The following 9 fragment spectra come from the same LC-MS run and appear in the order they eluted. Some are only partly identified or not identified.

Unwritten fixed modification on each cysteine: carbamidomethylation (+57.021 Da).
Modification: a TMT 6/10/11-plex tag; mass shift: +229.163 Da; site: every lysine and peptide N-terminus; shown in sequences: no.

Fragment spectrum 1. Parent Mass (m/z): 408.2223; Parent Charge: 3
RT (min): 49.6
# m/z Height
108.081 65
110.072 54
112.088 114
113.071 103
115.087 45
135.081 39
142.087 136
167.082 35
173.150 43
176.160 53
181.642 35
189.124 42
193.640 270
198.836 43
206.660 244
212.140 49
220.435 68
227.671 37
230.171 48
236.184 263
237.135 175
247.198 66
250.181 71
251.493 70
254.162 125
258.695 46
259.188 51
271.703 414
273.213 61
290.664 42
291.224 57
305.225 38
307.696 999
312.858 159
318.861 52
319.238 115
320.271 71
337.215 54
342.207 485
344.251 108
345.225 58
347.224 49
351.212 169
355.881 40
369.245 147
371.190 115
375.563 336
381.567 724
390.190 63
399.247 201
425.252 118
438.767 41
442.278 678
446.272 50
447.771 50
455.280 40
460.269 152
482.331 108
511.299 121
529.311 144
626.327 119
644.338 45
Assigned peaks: none
Ranked matches: unknown

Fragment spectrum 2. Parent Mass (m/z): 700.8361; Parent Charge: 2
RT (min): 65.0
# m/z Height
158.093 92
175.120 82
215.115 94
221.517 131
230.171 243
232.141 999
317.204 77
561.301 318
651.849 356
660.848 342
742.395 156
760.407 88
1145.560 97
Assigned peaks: 158.09 y1-NH3; 175.12 y1; 215.12 y2-NH3; 230.17 whole tag; 232.14 y2; 317.20 b1; 561.30 y5; 651.85 prec-H3PO4++; 742.40 b5-H3PO4
Ranked matches:
- SNT[Phospho]LDITDGR - 70%
- S[Phospho]NTLDITDGR - 10%
Localization is not certain.

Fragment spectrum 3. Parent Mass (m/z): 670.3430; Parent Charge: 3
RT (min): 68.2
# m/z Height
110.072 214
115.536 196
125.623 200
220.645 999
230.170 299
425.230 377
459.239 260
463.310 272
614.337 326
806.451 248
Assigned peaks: 230.17 whole tag; 806.45 y8
Ranked matches:
- ANVSTSQGNDSVSSASLR - 60%

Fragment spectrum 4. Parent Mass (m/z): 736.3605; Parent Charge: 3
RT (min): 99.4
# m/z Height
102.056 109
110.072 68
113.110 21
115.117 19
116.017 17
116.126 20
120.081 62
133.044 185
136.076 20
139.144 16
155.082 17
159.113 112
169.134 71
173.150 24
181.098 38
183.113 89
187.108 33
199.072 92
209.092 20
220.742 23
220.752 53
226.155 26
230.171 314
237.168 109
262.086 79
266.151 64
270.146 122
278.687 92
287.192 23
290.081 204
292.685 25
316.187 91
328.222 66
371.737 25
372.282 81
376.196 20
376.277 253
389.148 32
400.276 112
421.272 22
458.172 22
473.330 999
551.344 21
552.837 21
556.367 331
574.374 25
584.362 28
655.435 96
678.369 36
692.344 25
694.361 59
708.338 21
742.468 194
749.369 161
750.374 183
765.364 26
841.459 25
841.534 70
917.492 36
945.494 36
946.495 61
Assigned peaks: 102.06 imm(E); 136.08 imm(Y); 230.17 whole tag; 237.17 y2++; 292.69 y3-H2O++; 376.28 y1; 473.33 y2; 584.36 y3-H2O
Ranked matches:
- RGLQS[Phospho]PVADY[Phospho]EEPK - 35%

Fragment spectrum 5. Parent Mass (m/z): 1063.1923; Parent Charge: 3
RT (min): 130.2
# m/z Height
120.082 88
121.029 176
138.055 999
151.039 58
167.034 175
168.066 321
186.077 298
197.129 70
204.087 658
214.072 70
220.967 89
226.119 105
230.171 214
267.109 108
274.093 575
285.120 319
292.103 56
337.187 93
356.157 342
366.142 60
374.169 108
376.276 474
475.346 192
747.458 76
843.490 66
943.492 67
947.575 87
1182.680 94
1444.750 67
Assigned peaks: none
Ranked matches: unassigned

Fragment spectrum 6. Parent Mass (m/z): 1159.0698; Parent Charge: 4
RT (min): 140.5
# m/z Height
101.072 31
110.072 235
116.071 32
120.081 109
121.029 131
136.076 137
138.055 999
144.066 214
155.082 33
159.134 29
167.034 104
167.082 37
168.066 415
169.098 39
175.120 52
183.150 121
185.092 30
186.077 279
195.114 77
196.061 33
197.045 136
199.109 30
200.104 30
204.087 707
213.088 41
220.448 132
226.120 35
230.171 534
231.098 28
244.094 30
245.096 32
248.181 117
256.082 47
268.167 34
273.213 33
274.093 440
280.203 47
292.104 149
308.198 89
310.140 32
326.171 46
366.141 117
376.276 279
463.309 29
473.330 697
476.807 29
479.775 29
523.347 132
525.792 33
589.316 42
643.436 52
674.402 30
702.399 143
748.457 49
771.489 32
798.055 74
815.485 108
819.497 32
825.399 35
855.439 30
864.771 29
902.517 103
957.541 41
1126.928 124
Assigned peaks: none
Ranked matches: none found

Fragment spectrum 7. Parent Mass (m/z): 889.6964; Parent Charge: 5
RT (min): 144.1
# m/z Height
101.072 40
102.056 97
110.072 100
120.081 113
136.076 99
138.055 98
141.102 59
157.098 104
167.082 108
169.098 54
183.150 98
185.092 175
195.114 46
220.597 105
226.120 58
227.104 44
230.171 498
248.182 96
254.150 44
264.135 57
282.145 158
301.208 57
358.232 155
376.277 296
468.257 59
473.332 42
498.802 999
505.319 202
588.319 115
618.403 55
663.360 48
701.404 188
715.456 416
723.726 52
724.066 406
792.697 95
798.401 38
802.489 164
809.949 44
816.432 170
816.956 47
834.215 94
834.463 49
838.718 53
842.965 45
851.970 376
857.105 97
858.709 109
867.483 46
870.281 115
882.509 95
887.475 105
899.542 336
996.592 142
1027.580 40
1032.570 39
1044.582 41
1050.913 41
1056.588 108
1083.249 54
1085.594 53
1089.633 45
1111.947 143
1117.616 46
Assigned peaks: 101.07 imm(Q); 102.06 imm(E); 120.08 imm(F); 136.08 imm(Y); 230.17 whole tag; 376.28 y1; 505.32 y2; 618.40 y3; 899.54 b7; 996.59 b8
Ranked matches:
- ILSDAIGPCGELIAELLQIPFLYSLRFSPGYYLEK - 60%

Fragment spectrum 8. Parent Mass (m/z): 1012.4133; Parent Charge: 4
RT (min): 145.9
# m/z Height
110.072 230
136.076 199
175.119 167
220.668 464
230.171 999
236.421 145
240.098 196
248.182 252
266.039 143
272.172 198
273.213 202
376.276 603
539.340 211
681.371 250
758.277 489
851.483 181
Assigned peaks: none
Ranked matches: unknown

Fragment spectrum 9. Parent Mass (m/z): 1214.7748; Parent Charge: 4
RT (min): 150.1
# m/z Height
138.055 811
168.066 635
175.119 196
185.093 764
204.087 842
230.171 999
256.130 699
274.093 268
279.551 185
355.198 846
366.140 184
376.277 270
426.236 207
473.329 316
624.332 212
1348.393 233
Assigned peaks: none
Ranked matches: unidentified

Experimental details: Species: Mus musculus. Sample details: method: TMT labelled, phosphopeptide enrichment, LC-MS/MS. Digestion protease: trypsin. The peptide ions were fragmented by HCD.